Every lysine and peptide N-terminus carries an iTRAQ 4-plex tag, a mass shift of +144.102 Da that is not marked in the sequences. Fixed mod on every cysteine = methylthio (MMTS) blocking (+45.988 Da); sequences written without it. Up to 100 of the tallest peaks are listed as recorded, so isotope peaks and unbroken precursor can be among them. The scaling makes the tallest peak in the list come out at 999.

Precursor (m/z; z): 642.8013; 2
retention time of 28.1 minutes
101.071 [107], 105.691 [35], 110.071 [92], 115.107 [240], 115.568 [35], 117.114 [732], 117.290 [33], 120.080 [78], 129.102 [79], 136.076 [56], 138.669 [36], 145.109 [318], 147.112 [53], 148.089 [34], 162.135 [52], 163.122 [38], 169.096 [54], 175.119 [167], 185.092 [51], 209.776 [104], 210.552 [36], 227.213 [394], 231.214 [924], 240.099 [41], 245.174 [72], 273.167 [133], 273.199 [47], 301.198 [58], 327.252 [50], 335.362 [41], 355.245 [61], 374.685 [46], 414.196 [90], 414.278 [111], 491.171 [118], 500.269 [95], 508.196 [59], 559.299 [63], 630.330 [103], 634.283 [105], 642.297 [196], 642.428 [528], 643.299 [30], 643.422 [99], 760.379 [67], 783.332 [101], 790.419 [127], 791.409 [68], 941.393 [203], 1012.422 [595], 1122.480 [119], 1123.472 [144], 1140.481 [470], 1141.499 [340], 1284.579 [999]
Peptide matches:
* QAGTGAFPSCR (99%)
Mods: only the fixed ones | Elemental formula: C50[13C]3H85N16[15N]O16S2 | Calculated monoisotopic mass: 1283.5873 Da | Measured neutral mass: 1283.588 Da | Order not fixed by the main ion series: G3-T4, P8-C10
Ion assignments: reporter ion at 117.11 | y10 at 1012.42 | intact tag at 145.11 | reporter ion at 115.11 | y9 at 941.39 | y1 at 175.12 | b1 at 273.17 | y4-NH3 at 491.17 | imm Q at 101.07 | precursor-NH3(2+) at 634.28 | b6 at 630.33 | y7 at 783.33 | imm F at 120.08 | a1 at 245.17 | b7-NH3 at 760.38 | b5 at 559.30 | y4 at 508.20

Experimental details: Species listed for the study: Triticum aestivum and Triticum turgidum subsp. durum. For digestion, trypsin was used. Mass spectrometer: Q Exactive HF.